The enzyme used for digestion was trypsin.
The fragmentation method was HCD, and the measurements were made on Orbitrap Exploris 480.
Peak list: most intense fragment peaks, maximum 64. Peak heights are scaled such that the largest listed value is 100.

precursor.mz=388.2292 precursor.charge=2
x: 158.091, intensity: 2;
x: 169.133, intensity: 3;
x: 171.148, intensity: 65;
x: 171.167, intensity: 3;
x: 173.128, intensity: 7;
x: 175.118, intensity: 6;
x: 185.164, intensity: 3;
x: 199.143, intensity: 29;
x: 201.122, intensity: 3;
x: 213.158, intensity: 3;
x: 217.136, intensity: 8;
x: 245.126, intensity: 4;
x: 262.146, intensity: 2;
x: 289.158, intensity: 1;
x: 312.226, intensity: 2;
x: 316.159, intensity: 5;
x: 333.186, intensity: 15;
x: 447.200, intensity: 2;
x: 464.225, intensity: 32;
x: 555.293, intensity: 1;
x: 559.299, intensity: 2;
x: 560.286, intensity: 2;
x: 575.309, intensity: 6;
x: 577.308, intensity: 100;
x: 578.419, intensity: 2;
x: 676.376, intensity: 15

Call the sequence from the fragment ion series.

The precursor sits at m/z 388.2292 with charge 2+, so the neutral mass is 774.444 Da.

The y series is read from the C-terminus and starts from water plus a proton (19.018):
y1 175.118: +156.100 = R
y2 262.146: +87.028 = S
y3 333.186: +71.040 = A
y4 464.225: +131.039 = M
y5 577.308: +113.083 = L/I
y6 676.376: +99.068 = V
Remainder from the last y ion to MH+: 99.08 = V

b fragments, read from the N-terminus, starting with one proton (1.007):
b2 199.143: +198.136 = tentatively V + V
b3 312.226: +113.083 = L/I

The peptide matched here is VVLMASR; its mass is calculated as 774.442 Da. The mass differences alone cannot distinguish L from I.

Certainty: high
Peak assignments:
175.118: y1
262.146: y2
333.186: y3
464.225: y4
577.308: y5
289.158: y5 2+
676.376: y6
199.143: b2
312.226: b3
158.091: y1-NH3
245.126: y2-NH3
316.159: y3-NH3
447.200: y4-NH3
559.299: y5-H2O
560.286: y5-NH3
171.148: a2
185.164: internal VL-CO
213.158: internal VL